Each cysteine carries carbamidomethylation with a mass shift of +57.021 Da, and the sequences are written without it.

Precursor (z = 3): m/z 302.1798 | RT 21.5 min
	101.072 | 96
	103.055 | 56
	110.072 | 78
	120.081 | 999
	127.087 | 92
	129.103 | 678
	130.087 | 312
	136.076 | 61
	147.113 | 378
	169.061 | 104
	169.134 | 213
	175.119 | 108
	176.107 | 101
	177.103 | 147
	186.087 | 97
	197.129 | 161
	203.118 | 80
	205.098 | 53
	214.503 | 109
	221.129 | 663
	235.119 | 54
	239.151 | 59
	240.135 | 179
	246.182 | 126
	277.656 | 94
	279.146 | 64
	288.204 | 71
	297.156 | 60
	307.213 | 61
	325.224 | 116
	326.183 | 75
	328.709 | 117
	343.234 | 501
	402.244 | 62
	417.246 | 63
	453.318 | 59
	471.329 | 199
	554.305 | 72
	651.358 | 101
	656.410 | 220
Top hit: TFGQKPVK (prob. 99%)
Modified residues: none
Elemental formula: C42H69N11O11
Precursor mass error: -0.3 ppm
Intensity explained: 75%
Bond coverage: 6 of 7
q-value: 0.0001
Observed mass: 903.518 Da
Annotated peaks:
101.072	immonium Q
120.081	immonium F
129.103	y_1-18
130.087	y_1-17
147.113	y_1
169.134	int PV-28
177.103	int FG-28
186.087	int GQ
197.129	int PV
205.098	int FG
221.129	a_2
246.182	y_2
325.224	y_3-18
328.709	y_6^2
343.234	y_3
402.244	y_7^2
453.318	y_4-18
471.329	y_4
656.410	y_6

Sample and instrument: The sample: material: SDS-PAGE gel band of immunoprecipitate; treatment: immunoprecipitation with monoclonal antibody; extract: antibody pull-down, in-gel digest. The peptides come from proteins digested with trypsin. Fragmented using HCD.